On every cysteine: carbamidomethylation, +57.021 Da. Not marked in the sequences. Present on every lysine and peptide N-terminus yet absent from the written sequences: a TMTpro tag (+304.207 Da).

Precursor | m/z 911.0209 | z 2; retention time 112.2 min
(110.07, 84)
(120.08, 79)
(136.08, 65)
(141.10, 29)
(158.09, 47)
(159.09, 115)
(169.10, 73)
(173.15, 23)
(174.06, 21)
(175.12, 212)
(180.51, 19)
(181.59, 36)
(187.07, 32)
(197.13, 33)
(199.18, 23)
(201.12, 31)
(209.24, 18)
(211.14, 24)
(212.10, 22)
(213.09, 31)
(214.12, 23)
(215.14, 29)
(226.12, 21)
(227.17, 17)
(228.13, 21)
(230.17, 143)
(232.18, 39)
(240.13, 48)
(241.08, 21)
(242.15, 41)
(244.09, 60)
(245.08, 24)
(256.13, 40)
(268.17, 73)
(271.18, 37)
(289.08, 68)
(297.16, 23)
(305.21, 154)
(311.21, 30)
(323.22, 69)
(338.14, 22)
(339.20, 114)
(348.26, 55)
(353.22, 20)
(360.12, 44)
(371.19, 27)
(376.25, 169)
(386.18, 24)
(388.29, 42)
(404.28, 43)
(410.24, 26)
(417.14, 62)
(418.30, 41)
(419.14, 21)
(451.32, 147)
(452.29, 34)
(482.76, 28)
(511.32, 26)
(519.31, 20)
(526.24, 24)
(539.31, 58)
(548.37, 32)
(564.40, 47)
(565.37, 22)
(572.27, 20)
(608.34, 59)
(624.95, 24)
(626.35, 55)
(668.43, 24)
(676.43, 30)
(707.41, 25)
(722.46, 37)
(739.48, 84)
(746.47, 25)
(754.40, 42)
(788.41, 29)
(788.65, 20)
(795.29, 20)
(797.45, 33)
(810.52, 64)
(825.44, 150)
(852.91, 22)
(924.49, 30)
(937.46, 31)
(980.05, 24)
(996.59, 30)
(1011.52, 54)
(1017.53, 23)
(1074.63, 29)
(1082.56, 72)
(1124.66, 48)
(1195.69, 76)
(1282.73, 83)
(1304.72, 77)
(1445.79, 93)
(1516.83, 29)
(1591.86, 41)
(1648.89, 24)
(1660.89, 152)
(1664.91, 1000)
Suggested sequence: AYSAGAWAPAVALLR, probability 0.99
Modifications: only the fixed ones | Formula: C79[13C]7H134N20[15N]2O21 | Monoisotopic mass: 1820.0269 Da | Mass error: +0.2 ppm | Bonds covered: 9 of 14 | Source protein: Prolyl 3-hydroxylase 3 (P3h3, Q8CG70) | Taxon: Mus musculus | Measured neutral mass: 1820.027 Da
Peak assignments: 175.12 is y1+, 739.48 is y7+, 810.52 is y8+, 996.59 is y9+, 1124.66 is y11+, 1195.69 is y12+, 1282.73 is y13+, 1445.79 is y14+, 376.25 is b1+, 539.31 is b2+, 626.35 is b3+, 754.40 is b5+, 825.44 is b6+, 1011.52 is b7+, 1082.56 is b8+, 158.09 is y1-NH3+, 271.18 is y2-NH3+, 722.46 is y7-NH3+, 608.34 is b3-H2O+, 348.26 is a1+, 511.32 is a2+, 797.45 is a6+, 240.13 is int(APA), 242.15 is int(AVA), 268.17 is int(PAV), 339.20 is int(APAV), 386.18 is int(AGAW), 452.29 is int(PAVAL), 565.37 is int(PAVALL), 136.08 is immonium Y, 159.09 is immonium W, 305.21 is tag ion

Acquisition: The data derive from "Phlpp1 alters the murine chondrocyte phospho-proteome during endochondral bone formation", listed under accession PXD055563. Organism: Mus musculus. Enzyme: trypsin. Spectra were acquired on Orbitrap Fusion Lumos.